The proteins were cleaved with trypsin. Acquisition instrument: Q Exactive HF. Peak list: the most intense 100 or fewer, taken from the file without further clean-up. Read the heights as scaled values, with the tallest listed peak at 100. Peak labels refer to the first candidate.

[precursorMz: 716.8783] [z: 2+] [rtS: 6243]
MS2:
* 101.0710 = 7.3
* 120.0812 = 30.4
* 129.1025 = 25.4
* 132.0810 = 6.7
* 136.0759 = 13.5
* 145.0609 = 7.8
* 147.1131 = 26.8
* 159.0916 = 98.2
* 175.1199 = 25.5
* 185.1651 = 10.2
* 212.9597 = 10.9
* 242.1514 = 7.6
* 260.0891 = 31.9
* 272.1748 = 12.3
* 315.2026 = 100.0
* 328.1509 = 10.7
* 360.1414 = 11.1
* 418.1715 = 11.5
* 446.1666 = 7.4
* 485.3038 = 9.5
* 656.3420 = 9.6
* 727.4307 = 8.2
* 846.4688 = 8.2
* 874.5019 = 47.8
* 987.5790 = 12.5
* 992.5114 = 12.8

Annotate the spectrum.
147.1131 y1 | 315.2026 y3 | 485.3038 y5 | 727.4307 y7 | 874.5019 y8 | 987.5790 y9 | 145.0609 b2 | 260.0891 b3 | 446.1666 b4 | 129.1025 y1-18 | 418.1715 a4 | 120.0812 imm. F | 159.0916 imm. W

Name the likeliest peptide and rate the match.
SGDWLFEIGLPAK (0.99)

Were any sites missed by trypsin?
Zero missed sites.

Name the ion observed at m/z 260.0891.
m/z 260.0891 is b3: the first 3 residues (SGD), charge 1+.

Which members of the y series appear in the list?
y1, y3, y5, y7, y8 and y9.

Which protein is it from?
Glutaminase A (glsA, A0ACD4B344, Microbacterium maritypicum), residues 265 to 277.